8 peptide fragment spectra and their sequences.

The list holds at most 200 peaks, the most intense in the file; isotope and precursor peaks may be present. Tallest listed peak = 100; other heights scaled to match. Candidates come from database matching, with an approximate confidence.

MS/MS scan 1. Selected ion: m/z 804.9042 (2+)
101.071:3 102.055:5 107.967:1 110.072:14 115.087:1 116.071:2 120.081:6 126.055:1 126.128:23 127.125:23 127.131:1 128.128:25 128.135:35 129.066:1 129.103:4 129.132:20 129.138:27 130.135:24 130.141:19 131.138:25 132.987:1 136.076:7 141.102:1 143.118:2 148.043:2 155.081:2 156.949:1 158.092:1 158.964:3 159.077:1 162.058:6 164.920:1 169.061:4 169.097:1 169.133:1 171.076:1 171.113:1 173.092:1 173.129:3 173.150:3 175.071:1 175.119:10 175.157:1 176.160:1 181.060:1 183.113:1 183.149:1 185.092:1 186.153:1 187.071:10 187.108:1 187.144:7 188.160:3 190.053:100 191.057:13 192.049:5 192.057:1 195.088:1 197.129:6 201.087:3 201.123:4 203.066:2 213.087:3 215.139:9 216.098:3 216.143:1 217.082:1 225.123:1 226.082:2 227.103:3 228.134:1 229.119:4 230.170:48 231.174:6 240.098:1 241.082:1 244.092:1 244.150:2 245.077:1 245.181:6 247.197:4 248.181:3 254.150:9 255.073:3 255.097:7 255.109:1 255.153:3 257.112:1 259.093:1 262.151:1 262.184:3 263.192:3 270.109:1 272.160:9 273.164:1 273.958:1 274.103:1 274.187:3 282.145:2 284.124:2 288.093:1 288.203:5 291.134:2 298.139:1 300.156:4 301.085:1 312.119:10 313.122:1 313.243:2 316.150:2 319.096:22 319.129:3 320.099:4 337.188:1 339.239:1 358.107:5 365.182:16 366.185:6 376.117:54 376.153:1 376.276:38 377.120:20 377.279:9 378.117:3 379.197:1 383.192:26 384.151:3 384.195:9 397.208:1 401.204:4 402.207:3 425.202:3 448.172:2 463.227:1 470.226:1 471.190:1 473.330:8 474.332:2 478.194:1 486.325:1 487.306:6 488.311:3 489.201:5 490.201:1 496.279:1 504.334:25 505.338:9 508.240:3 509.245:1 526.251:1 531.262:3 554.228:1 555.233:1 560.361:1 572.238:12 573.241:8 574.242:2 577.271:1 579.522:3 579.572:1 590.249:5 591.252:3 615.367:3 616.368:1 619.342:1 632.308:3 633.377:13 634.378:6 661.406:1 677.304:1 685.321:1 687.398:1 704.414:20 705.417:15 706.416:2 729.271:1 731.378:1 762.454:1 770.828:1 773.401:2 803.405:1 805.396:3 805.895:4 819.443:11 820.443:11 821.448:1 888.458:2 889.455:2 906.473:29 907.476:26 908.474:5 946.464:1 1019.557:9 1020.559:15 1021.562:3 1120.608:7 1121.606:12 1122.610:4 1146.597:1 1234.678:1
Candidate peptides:
1. [Acetyl]-M[Oxidation]EGLTLSDAEQK[TMT6plex] [0.99]
Intensity explained: 74%
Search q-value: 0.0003
Explained peaks:
190.053  b1
376.117  b3
230.170  intact tag
376.276  y1
128.135  reporter
906.473  y6
129.138  reporter
907.476  y6 M+1
128.128  reporter
131.138  reporter
504.334  y2
130.135  reporter
126.128  reporter
127.125  reporter
319.096  b2
704.414  y4
129.132  reporter
377.120  b3 M+1
130.141  reporter
705.417  y4 M+1
633.377  y3
191.057  b1 M+1
572.238  b5-18
820.443  y5 M+1
819.443  y5
187.071  int(EG)
312.119  b3-64
215.139  int(LT)
377.279  y1 M+1
505.338  y2 M+1
272.160  int(GLT)
254.150  int(GLT-18)
1019.557  y7
573.241  b5-18 M+1
1120.608  y8
255.097  b2-64
187.144  int(LT-28)
197.129  int(LT-18)
162.058  a1
634.378  y3 M+1
231.174  intact tag M+1
487.306  y2-17
358.107  b3-18
908.474  y6 M+2
590.249  b5
102.055  E immonium
489.201  b4
169.061  int(EG-18)
401.204  int(EGLT)
300.156  int(EGL)
201.123  int(LS)
320.099  b2 M+1
425.202  b4-64
101.071  Q immonium
201.087  int(AE)
591.252  b5 M+1
173.129  int(LS-28)
488.311  y2-17 M+1
615.367  y3-18
402.207  int(EGLT) M+1
143.118  int(GL-28)
203.066  int(SD)
706.416  y4 M+2
574.242  b5-18 M+2
889.455  y6-18 M+1
316.150  int(LSD)
888.458  y6-18
282.145  int(EGL-18)
616.368  y3-18 M+1
526.251  b5-64
216.143  int(LT) M+1
301.085  b2-18
313.122  b3-64 M+1
159.077  int(EG-28)
486.325  y2-18
127.131  reporter
171.113  int(GL)
821.448  y5 M+2
175.071  int(SD-28)
471.190  b4-18
490.201  b4 M+1
298.139  int(LSD-18)
273.164  int(GLT) M+1
274.103  int(SDA)
173.092  int(AE-28)
183.113  int(LS-18)
685.321  b6-18

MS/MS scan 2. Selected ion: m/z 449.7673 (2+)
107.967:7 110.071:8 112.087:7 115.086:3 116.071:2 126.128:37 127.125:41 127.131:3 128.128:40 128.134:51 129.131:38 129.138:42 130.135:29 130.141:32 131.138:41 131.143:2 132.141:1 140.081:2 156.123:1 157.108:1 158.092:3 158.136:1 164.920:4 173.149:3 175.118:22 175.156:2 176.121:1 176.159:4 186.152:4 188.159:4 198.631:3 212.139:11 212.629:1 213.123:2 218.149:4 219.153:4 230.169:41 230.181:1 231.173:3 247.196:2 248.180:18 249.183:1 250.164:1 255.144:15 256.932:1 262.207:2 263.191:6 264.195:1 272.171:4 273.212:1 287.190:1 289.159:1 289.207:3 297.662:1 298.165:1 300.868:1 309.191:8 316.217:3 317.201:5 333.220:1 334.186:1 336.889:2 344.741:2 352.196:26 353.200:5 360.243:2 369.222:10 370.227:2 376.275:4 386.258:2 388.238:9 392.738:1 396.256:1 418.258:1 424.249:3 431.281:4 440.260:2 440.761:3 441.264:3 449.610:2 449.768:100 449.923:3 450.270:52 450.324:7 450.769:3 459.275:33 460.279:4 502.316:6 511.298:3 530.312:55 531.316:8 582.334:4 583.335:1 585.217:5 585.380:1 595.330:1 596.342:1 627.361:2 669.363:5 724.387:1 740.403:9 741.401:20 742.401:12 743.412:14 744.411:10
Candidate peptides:
1. [TMT6plex]-SAAAPPR [0.99]
Intensity explained: 78%
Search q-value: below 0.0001
Explained peaks:
449.768  precursor^2
530.312  b4
450.270  precursor^2 M+1
128.134  reporter
129.138  reporter
127.125  reporter
230.169  intact tag
131.138  reporter
128.128  reporter
129.131  reporter
126.128  reporter
459.275  b3
130.141  reporter
130.135  reporter
352.196  y3-17
175.118  y1
255.144  y2-17
369.222  y3
388.238  b2
531.316  b4 M+1
112.087  R-17 immonium
502.316  a4
353.200  y3-17 M+1
317.201  b1
272.171  y2
460.279  b3 M+1
431.281  a3
582.334  y6
441.264  b3-18
231.173  intact tag M+1
158.092  y1-17
450.769  precursor^2 M+2
511.298  y5
289.207  a1
127.131  reporter
440.761  precursor-18^2
370.227  y3 M+1
440.260  y4
627.361  b5
360.243  a2
131.143  reporter
157.108  y1-18
583.335  y6 M+1
176.121  y1 M+1
132.141  reporter M+1

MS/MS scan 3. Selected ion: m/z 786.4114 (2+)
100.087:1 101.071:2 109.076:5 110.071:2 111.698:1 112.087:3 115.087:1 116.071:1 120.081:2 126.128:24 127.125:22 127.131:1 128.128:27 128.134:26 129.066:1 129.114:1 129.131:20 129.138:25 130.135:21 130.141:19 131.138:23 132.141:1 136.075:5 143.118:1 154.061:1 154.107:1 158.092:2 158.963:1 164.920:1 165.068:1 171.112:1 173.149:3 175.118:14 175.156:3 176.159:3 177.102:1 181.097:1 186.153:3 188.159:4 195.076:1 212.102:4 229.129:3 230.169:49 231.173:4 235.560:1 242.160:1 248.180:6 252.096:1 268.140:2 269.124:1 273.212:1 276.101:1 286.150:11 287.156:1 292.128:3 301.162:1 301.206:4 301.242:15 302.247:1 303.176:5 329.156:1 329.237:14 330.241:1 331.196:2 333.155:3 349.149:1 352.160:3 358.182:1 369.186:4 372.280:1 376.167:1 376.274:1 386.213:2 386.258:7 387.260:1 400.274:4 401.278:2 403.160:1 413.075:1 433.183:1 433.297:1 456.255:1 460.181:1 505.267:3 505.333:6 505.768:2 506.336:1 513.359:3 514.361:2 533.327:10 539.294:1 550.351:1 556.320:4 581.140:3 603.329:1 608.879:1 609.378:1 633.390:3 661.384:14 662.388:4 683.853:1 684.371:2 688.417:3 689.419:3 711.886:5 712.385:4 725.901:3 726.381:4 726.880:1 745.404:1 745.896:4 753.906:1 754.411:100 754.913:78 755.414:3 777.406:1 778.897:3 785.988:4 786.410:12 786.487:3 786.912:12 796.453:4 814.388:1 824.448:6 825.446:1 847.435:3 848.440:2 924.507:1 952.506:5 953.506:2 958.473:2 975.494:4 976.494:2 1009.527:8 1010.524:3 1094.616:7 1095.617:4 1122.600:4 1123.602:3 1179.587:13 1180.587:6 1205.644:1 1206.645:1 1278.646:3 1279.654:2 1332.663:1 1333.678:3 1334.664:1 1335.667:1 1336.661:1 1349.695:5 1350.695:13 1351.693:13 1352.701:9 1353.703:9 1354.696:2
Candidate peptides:
1. [TMT6plex]-VGFQYQGIM[Oxidation]QR [0.99]
Intensity explained: 74%
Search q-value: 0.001
Explained peaks:
754.411  precursor-64^2
754.913  precursor-64^2 M+1
230.169  intact tag
128.128  reporter
128.134  reporter
129.138  reporter
126.128  reporter
131.138  reporter
127.125  reporter
130.135  reporter
129.131  reporter
130.141  reporter
301.242  a1
175.118  y1
661.384  b4
329.237  b1
1179.587  y10-64
786.410  precursor^2
786.912  precursor^2 M+1
286.150  y2-17
533.327  b3
1009.527  b7
386.258  b2
1180.587  y10-64 M+1
505.333  a3
824.448  b5
136.075  Y immonium
303.176  y2
952.506  b6
975.494  y8-64
231.173  intact tag M+1
796.453  a5
556.320  y5-64
662.388  b4 M+1
333.155  int(GFQ)
633.390  a4
1010.524  b7 M+1
112.087  R-17 immonium
847.435  y7-64
755.414  precursor-64^2 M+2
120.081  F immonium
158.092  y1-17
976.494  y8-64 M+1
386.213  y3-64
953.506  b6 M+1
101.071  Q immonium
848.440  y7-64 M+1
1205.644  b9-64
287.156  y2-17 M+1
825.446  b5 M+1
1206.645  b9-64 M+1
777.406  precursor-18^2
506.336  a3 M+1
924.507  a6
330.241  b1 M+1
387.260  b2 M+1
302.247  a1 M+1
433.183  y3-17
349.149  int(YQG)
127.131  reporter
132.141  reporter M+1
129.114  R immonium

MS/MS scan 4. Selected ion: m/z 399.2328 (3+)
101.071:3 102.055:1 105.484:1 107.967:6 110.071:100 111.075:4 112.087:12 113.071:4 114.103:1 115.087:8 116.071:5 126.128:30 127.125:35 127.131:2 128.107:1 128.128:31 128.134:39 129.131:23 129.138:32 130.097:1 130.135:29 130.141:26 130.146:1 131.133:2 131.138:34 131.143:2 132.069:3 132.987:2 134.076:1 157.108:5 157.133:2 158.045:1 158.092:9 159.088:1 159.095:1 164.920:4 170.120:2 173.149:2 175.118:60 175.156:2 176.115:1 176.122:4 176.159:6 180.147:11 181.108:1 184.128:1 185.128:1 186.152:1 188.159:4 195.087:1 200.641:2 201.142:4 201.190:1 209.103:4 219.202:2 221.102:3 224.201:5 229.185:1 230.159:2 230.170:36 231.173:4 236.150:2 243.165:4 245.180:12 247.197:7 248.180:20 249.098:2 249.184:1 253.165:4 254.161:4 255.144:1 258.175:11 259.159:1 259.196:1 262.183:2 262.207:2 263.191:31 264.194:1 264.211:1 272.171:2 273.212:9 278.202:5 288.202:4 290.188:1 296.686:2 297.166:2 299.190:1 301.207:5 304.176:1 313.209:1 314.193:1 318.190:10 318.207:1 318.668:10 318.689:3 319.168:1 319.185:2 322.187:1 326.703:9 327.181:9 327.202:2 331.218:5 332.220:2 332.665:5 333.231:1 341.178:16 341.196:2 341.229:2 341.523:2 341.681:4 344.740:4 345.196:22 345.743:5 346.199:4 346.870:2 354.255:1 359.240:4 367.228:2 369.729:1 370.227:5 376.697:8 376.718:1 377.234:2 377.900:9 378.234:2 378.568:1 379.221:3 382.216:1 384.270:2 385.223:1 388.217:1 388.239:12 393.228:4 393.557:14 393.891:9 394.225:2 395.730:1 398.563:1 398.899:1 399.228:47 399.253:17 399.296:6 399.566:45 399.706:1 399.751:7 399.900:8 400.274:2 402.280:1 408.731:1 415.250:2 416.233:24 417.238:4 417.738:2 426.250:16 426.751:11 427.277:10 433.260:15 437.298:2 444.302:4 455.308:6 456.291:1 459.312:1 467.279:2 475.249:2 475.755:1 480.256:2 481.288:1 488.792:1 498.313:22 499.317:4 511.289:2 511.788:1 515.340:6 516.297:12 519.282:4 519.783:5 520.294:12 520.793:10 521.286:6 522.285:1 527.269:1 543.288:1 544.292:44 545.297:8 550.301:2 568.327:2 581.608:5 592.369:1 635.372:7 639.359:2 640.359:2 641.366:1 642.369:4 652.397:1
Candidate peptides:
1. [TMT6plex]-DAQHALRR [0.99]
Intensity explained: 61%
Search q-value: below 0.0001
Explained peaks:
110.071  H immonium
175.118  y1
544.292  b3
128.134  reporter
230.170  intact tag
127.125  reporter
131.138  reporter
129.138  reporter
128.128  reporter
126.128  reporter
130.135  reporter
130.141  reporter
416.233  b2
129.131  reporter
498.313  y4-17
345.196  b1
341.178  b4^2
426.250  y7^2
393.557  precursor-17^3
516.297  a3
388.239  a2
112.087  R-17 immonium
426.751  y7^2 M+1
258.175  y4^2
318.190  y5-17^2
427.277  y3-17
326.703  y5^2
158.092  y1-17
393.891  precursor-17^3 M+1
545.297  b3 M+1
376.697  b5^2
635.372  y5-17
515.340  y4
332.665  b4-17^2
331.218  y2
157.108  y1-18
499.317  y4-17 M+1
209.103  int(HA)
417.238  b2 M+1
346.199  b1 M+1
176.122  y1 M+1
444.302  y3
111.075  H immonium M+1
231.173  intact tag M+1
393.228  precursor-18^3
101.071  Q immonium
318.689  y5-17^2 M+1
511.289  b7^2
341.229  int(ALR)
332.220  y2 M+1
394.225  precursor-17^3 M+2
127.131  reporter
327.202  y5^2 M+1
157.133  int(AL-28)
131.133  reporter
131.143  reporter
527.269  b3-17
181.108  int(HA-28)
159.095  y1-17 M+1
652.397  y5
382.216  y6-17^2
185.128  int(AL)
314.193  y2-17
313.209  y2-18
511.788  b7^2 M+1
322.187  int(HAL)
130.146  reporter

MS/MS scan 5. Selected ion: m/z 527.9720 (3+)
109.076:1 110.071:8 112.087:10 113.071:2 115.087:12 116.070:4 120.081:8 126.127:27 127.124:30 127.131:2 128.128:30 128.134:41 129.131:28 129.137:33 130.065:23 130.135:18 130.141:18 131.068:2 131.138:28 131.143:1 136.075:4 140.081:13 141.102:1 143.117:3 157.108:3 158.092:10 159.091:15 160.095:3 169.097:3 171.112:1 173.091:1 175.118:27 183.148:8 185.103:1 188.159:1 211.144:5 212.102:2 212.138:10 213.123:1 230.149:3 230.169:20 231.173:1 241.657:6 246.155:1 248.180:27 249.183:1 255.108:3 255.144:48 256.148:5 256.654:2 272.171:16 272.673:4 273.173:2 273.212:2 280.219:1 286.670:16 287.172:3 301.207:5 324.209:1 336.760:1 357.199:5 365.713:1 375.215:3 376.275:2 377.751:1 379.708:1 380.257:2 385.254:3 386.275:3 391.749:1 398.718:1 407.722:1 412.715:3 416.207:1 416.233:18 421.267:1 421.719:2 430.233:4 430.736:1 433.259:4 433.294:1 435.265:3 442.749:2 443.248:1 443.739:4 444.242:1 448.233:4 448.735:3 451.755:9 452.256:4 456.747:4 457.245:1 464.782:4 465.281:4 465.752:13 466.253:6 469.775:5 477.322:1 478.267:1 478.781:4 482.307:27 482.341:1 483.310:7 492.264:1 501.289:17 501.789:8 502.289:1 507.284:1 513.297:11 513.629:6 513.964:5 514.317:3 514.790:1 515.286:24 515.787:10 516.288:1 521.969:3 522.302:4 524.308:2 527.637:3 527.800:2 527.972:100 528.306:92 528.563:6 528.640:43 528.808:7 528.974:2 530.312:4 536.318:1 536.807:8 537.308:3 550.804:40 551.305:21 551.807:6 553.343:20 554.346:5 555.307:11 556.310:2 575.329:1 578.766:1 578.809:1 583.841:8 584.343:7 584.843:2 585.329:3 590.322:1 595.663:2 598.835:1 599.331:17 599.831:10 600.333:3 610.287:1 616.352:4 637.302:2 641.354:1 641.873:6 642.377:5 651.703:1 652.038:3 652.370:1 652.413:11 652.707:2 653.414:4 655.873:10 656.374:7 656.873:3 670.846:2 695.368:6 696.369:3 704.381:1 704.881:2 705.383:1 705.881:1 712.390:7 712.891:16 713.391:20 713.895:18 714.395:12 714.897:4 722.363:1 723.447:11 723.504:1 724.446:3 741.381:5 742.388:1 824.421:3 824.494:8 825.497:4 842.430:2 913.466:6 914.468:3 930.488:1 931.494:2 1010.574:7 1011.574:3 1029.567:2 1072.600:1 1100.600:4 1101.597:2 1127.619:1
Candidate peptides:
1. [TMT6plex]-ADRWTAVAPLPR [0.99]
Intensity explained: 71%
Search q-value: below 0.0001
Explained peaks:
527.972  precursor^3
528.306  precursor^3 M+1
255.144  y2-17
528.640  precursor^3 M+2
128.134  reporter
550.804  b8^2
129.137  reporter
128.128  reporter
127.124  reporter
131.138  reporter
129.131  reporter
175.118  y1
482.307  y4
126.127  reporter
515.286  b7^2
551.305  b8^2 M+1
230.169  intact tag
553.343  y5
130.141  reporter
130.135  reporter
416.233  b2
599.331  b9^2
272.171  y2
286.670  b3^2
159.091  W immonium
465.752  b6^2
723.447  y7
652.413  y6
555.307  b3-17
515.787  b7^2 M+1
599.831  b9^2 M+1
112.087  R-17 immonium
158.092  y1-17
655.873  b10^2
824.494  y8
183.148  int(PL-28)
583.841  y10^2
656.374  b10^2 M+1
483.310  y4 M+1
1010.574  y9
584.343  y10^2 M+1
241.657  y4^2
551.807  b8^2 M+2
466.253  b6^2 M+1
913.466  b6-17
554.346  y5 M+1
301.207  b1
211.144  int(PL)
256.148  y2-17 M+1
741.381  b4-17
456.747  b6-18^2
430.233  b5^2
1100.600  b8
522.302  precursor-18^3 M+1
825.497  y8 M+1
653.414  y6 M+1
521.969  precursor-18^3
143.117  int(AV-28)
157.108  y1-18
600.333  b9^2 M+2
169.097  int(AP)
724.446  y7 M+1
914.468  b6-17 M+1
385.254  y3
1011.574  y9 M+1
656.873  b10^2 M+2
287.172  b3^2 M+1
160.095  W immonium M+1
1101.597  b8 M+1
556.310  b3-17 M+1
421.719  b5-17^2
528.974  precursor^3 M+3
584.843  y10^2 M+2
842.430  b5-17
273.212  a1
1029.567  b7
127.131  reporter
273.173  y2 M+1
171.112  int(AV)
430.736  b5^2 M+1
457.245  b6-18^2 M+1
516.288  b7^2 M+2
379.708  b4^2
231.173  intact tag M+1
590.322  b9-18^2
575.329  y10-17^2
1072.600  a8
141.102  int(AP-28)
536.318  y5-17
173.091  int(TA)
131.143  reporter
930.488  b6
742.388  b4-17 M+1
641.354  y11^2

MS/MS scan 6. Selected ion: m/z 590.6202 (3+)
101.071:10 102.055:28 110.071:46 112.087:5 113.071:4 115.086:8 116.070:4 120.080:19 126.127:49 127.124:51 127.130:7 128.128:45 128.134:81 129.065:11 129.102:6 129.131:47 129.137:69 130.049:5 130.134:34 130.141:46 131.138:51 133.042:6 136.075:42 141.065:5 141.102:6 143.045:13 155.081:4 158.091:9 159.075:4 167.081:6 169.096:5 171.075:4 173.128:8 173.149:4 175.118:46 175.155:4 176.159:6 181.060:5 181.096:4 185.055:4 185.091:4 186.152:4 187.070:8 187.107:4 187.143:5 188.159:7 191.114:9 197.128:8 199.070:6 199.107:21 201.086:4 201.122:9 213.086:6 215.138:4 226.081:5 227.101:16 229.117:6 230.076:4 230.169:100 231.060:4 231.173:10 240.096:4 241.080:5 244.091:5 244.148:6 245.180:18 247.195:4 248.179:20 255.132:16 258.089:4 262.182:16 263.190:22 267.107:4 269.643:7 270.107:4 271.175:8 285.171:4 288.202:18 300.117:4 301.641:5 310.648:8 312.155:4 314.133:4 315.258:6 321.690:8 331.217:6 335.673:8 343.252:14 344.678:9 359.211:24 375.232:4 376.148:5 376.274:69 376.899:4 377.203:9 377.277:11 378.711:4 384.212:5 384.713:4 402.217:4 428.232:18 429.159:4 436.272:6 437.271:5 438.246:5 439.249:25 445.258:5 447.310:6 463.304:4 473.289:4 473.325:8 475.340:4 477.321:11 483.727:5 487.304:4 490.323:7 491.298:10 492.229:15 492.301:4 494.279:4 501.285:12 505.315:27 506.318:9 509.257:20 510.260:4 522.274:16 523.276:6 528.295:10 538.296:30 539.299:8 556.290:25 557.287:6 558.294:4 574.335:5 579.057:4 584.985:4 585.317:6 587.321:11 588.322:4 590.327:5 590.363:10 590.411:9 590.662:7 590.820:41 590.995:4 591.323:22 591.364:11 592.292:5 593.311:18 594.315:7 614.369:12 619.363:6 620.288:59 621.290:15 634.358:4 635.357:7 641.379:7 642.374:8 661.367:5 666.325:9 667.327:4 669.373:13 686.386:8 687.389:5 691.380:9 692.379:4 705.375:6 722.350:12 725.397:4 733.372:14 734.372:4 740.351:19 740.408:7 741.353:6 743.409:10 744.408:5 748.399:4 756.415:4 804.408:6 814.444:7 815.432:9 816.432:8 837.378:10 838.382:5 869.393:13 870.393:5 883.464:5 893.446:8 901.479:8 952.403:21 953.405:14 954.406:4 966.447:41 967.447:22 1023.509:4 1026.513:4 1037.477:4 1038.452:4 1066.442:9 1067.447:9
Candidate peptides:
1. [TMT6plex]-M[Oxidation]DQIAPESDYSLR [0.99]
Intensity explained: 46%
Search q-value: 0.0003
Explained peaks:
230.169  intact tag
128.134  reporter
129.137  reporter
620.288  b3
127.124  reporter
131.138  reporter
126.127  reporter
129.131  reporter
175.118  y1
130.141  reporter
128.128  reporter
136.075  Y immonium
966.447  y8
130.134  reporter
538.296  y4
102.055  E immonium
556.290  b3-64
967.447  y8 M+1
740.351  y6
428.232  b2-64
288.202  y2
492.229  b2
621.290  b3 M+1
733.372  b4
669.373  b4-64
869.393  y7
722.350  y6-18
101.071  Q immonium
231.173  intact tag M+1
377.203  b1
158.091  y1-17
539.299  y4 M+1
271.175  y2-17
740.408  b5-64
127.130  reporter
741.353  y6 M+1
804.408  b5
705.375  a4
870.393  y7 M+1
483.727  y8^2
592.292  a3
112.087  R-17 immonium
1037.477  y9
429.159  int(PESD)
734.372  b4 M+1
314.133  int(PES)
375.232  y3

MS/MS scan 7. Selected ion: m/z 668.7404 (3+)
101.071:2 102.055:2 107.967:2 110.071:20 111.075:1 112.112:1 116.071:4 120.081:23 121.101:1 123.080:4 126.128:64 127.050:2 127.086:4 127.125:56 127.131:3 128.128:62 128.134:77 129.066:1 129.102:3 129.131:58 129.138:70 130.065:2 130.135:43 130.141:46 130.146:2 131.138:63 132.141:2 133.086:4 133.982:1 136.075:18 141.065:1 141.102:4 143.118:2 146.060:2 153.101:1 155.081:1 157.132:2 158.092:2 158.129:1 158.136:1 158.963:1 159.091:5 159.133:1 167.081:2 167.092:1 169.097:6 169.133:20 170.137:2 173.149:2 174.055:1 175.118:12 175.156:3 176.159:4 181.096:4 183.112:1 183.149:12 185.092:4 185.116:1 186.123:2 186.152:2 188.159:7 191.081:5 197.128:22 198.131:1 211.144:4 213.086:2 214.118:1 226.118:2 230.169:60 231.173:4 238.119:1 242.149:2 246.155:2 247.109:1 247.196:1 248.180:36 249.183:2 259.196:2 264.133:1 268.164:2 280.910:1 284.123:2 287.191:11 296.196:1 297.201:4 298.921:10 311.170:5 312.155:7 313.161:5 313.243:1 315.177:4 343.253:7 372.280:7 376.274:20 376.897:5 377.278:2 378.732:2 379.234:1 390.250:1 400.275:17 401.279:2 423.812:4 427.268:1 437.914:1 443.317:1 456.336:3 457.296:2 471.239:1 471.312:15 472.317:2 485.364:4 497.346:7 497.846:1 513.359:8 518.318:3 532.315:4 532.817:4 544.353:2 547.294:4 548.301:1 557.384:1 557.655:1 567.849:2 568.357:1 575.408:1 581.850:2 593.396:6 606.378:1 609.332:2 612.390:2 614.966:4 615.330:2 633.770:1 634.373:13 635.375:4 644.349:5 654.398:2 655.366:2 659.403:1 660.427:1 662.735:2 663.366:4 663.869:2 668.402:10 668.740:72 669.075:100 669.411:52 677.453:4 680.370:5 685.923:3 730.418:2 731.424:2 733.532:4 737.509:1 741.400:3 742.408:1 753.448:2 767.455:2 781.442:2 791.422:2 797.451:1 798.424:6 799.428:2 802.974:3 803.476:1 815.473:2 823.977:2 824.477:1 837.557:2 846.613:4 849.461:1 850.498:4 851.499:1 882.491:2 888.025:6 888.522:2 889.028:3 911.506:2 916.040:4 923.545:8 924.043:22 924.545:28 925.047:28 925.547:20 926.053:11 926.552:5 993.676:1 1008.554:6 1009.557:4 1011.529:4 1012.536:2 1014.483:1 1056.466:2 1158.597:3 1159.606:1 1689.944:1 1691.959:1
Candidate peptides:
1. [TMT6plex]-GLAYFTEFLK[TMT6plex]K[TMT6plex] [0.99]
Intensity explained: 64%
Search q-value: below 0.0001
Explained peaks:
669.075  precursor^3 M+1
128.134  reporter
668.740  precursor^3
129.138  reporter
126.128  reporter
131.138  reporter
128.128  reporter
230.169  intact tag
129.131  reporter
127.125  reporter
669.411  precursor^3 M+2
130.141  reporter
130.135  reporter
120.081  F immonium
376.274  y1
136.075  Y immonium
400.275  b2
471.312  b3
634.373  b4
287.191  b1
372.280  a2
497.346  y4^2
423.812  y3^2
733.532  y2
231.173  intact tag M+1
1011.529  b7
846.613  y3
635.375  b4 M+1
1158.597  b8
802.974  y9^2
127.131  reporter
685.923  y7^2
662.735  precursor-18^3
259.196  a1
753.448  a5
612.390  y6^2
472.317  b3 M+1
882.491  b6
767.455  y8^2
401.279  b2 M+1
132.141  reporter M+1
781.442  b5
102.055  E immonium
1012.536  b7 M+1
377.278  y1 M+1
130.146  reporter
606.378  a4
803.476  y9^2 M+1
1159.606  b8 M+1
443.317  a3
993.676  y4
497.846  y4^2 M+1

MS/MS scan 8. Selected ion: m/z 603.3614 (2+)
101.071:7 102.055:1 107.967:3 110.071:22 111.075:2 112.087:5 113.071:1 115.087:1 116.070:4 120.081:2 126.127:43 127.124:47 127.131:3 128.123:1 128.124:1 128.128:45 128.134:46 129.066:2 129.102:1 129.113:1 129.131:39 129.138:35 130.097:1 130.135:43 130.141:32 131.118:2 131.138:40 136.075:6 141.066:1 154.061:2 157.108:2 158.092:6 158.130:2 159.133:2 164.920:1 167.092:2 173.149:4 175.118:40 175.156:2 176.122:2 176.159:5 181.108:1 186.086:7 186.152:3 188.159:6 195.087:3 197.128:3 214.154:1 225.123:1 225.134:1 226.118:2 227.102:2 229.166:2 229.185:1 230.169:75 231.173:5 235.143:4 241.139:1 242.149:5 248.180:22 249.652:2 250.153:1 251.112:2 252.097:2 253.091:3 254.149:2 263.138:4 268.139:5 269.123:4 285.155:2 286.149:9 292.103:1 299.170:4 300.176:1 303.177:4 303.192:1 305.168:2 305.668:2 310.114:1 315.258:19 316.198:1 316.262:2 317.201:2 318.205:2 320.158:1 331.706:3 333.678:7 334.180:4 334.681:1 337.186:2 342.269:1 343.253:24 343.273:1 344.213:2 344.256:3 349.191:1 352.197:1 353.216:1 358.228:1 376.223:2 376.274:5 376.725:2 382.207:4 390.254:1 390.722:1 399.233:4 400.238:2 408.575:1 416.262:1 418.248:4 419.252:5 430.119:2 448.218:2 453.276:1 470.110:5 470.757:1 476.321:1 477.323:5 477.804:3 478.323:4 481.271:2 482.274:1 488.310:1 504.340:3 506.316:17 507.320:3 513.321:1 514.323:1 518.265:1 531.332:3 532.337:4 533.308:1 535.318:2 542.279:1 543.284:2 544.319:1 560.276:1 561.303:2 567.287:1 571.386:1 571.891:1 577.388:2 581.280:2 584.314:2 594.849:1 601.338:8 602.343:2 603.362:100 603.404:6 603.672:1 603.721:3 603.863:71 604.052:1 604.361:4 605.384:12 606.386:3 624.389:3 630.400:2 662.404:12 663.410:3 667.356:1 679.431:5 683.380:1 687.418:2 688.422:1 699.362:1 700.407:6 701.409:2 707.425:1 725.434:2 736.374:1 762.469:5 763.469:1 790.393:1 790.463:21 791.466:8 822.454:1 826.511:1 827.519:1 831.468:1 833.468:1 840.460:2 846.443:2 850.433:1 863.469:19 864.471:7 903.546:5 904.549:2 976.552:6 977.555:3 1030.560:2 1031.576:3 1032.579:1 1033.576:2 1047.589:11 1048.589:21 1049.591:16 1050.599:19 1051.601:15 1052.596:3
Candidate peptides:
1. [TMT6plex]-IYVGQLQR [0.99]
Intensity explained: 64%
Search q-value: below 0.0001
Explained peaks:
603.362  precursor^2
230.169  intact tag
127.124  reporter
128.134  reporter
128.128  reporter
130.135  reporter
126.127  reporter
131.138  reporter
175.118  y1
129.131  reporter
129.138  reporter
130.141  reporter
343.253  b1
790.463  b5
863.469  y7
315.258  a1
506.316  b2
605.384  b3
662.404  b4
286.149  y2-17
791.466  b5 M+1
601.338  y5
864.471  y7 M+1
101.071  Q immonium
158.092  y1-17
136.075  Y immonium
700.407  y6
231.173  intact tag M+1
762.469  a5
903.546  b6
112.087  R-17 immonium
303.177  y2
399.233  y3-17
299.170  int(GQL)
606.386  b3 M+1
663.410  b4 M+1
344.256  b1 M+1
507.320  b2 M+1
127.131  reporter
448.218  int(YVGQ)
602.343  y5 M+1
285.155  int(VGQ)
904.549  b6 M+1
846.443  y7-17
577.388  a3
316.262  a1 M+1
584.314  y5-17
176.122  y1 M+1
157.108  y1-18
701.409  y6 M+1
128.123  reporter
416.262  y3
763.469  a5 M+1
128.124  reporter
683.380  y6-17
544.319  y4
320.158  int(YVG)
129.113  R immonium
594.849  precursor-17^2
488.310  b2-18
300.176  int(GQL) M+1

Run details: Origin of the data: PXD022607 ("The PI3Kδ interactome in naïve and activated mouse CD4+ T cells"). Species of origin: Mus musculus. The sample was digested using trypsin. These are HCD spectra acquired on Q Exactive Plus.